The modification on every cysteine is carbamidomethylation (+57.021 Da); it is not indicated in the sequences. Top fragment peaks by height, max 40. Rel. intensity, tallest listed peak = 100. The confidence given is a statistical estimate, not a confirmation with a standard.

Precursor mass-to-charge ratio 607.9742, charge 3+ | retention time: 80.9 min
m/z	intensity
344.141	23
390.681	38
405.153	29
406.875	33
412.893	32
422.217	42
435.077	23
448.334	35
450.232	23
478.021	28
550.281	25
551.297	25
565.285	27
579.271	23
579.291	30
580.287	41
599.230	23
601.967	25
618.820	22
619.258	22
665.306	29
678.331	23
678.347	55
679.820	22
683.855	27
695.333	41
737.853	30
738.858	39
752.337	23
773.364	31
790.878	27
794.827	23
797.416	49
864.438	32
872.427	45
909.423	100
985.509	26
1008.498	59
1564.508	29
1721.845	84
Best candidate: ELDDLHNIGHVDAAFR
Confidence: very likely
Mods: none
Elemental formula: C79H120N24O26
Monoisotopic mass: 1820.8806 Da
Precursor mass error: +11.1 ppm
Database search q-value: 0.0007
Protein match: Hemopexin (hpxb, A0A8D0ARE1)
Neutral mass: 1820.901 Da
Interpreted peaks: 579.29 [y5], 678.35 [y6], 872.43 [y8], 985.51 [y9], 550.28 [y10++], 618.82 [y11++], 679.82 [b12++], 797.42 [y7-H2O], 601.97 [parent-H2O+++], 344.14 [LDD internal]

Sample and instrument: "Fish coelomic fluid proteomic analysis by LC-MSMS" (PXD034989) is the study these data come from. The protease here was trypsin. Instrument for these spectra: timsTOF Pro.